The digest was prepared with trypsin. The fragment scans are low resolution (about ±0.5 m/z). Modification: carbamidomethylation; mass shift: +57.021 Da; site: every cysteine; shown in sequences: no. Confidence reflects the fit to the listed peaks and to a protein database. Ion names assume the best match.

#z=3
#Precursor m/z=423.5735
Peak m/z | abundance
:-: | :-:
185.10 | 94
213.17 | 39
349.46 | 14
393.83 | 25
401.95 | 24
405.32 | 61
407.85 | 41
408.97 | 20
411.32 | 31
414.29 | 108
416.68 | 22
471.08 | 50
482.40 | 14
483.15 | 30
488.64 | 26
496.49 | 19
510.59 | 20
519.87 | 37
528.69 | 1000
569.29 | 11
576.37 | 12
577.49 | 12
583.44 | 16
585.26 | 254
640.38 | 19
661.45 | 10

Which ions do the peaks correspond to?
- a2, 185.10
- b2, 213.17
- y9-H2O^2+, 519.87
- y9^2+, 528.69
- y10^2+, 585.26
- y5, 640.38

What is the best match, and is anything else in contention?
VIDSTLADYK[+8.0142]K[+8.0142] (confidence 0.99)

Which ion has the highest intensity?
m/z 528.69 = y9^2+; the last 9 residues (DSTLADYKK), charge 2+.

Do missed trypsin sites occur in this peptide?
No missed cleavages.

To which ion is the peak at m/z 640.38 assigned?
The m/z 640.38 peak is y5, meaning the last 5 residues (ADYKK), charge 1+.

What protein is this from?
Uncharacterized protein (NWMN_2091, A0A0H3KI57), residues 77 to 87.